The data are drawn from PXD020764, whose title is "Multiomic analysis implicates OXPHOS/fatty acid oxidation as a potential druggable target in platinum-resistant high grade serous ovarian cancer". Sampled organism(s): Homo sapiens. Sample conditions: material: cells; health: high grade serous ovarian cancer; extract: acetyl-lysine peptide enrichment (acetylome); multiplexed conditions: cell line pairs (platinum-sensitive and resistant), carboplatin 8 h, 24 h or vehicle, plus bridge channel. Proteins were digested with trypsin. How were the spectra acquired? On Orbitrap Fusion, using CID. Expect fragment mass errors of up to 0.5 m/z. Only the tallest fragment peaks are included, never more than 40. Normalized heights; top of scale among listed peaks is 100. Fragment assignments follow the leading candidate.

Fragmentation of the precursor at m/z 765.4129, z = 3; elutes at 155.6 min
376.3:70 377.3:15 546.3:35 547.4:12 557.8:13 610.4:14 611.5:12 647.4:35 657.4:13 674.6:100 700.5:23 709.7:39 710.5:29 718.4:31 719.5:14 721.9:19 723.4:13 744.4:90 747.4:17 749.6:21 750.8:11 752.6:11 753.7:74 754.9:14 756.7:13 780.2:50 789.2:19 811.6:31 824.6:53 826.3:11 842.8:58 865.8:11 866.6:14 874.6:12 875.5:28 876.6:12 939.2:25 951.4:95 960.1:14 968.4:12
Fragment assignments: y1 +K(tmt) = 376.3, y2 +K(ac) = 546.3, y3 +T = 647.4, y4 +A = 718.4, b5 = 826.3, b9²⁺ = 674.6, b10²⁺ +A = 709.7, b11²⁺ +S = 753.7, b13²⁺ +AA = 824.6, b15²⁺ +TK(ac) = 960.1, b11-H2O²⁺ = 744.4, b14-H2O²⁺ = 865.8, y1 iso1 = 377.3, y2 iso1 = 547.4, y4 iso1 = 719.5
Candidate sequences: {"(tmt)-DFGNYLFNFASAATK(ac)K(tmt)": "99%"}
PTMs: a TMT 6/10/11-plex tag on the N-terminus, acetylation on K15 and a TMT 6/10/11-plex tag on K16
Chemical formula: C102[13C]8H162N22[15N]2O29
Theoretical neutral mass: 2293.2149 Da
Mass error: +0.9 ppm
Matched intensity: 51%
Backbone bonds with an ion: 8 of 15
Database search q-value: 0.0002
Protein: Synapse-associated protein 1 (SYAP1, Q96A49)
Protein positions: 56-71
Taxon: Homo sapiens
Observed mass: 2293.217 Da